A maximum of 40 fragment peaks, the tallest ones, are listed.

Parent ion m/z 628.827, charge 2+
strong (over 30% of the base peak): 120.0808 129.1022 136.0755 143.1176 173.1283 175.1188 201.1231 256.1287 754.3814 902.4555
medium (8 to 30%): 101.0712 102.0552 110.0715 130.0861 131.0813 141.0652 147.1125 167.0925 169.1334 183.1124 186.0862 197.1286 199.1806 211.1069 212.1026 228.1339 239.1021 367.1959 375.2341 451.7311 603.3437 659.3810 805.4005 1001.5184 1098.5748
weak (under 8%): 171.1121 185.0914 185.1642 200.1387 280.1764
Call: (cam)-TPVPSDIDISR
Confidence in the match: 60%
Precursor neutral mass: 1255.639 Da
Peak identities:
175.1188	y1
375.2341	y3
603.3437	y5
805.4005	y7
902.4555	y8
451.7311	y8++
1001.5184	y9
1098.5748	y10
256.1287	b2
131.0813	a1
228.1339	a2

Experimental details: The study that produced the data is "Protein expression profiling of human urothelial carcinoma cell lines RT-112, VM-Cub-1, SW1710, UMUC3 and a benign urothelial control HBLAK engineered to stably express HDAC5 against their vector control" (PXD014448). Sampled organism(s): Homo sapiens. Sample conditions: strain: UM-UC-3; material: cultured cells; genotype: empty vector control; health: urothelial carcinoma; medium: DMEM GlutaMAX with 10% fetal calf serum. The enzyme used for digestion was trypsin. MS instrument: Q Exactive | fragmentation: HCD.